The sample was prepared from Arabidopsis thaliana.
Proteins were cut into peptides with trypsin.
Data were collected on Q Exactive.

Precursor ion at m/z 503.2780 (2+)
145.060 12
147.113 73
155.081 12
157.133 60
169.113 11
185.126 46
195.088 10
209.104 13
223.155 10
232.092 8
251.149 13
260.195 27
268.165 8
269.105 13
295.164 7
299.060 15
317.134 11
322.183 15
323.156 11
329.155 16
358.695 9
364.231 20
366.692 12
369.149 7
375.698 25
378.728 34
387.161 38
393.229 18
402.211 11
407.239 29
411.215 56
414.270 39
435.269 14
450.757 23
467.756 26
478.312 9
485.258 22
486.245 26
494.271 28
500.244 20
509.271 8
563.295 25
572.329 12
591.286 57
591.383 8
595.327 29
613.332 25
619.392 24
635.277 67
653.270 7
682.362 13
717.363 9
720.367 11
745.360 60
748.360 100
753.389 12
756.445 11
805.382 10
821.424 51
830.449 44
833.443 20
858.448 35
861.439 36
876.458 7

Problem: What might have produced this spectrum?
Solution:
1. ALAHLLHGSS | confident, 99%

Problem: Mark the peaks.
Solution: 157.133 a2+; 185.126 b2+; 232.092 y3-H2O+; 364.231 internal HLL; 366.692 y7-H2O++; 369.149 y4-H2O+; 375.698 y7++; 378.728 b7++; 387.161 y4+; 402.211 y8-H2O++; 407.239 b8++; 411.215 y8++; 435.269 internal LAHL; 450.757 b9++; 467.756 y9++; 494.271 precursor-H2O++; 500.244 y5+; 613.332 y6+; 619.392 b6+; 756.445 b7+; 821.424 y8+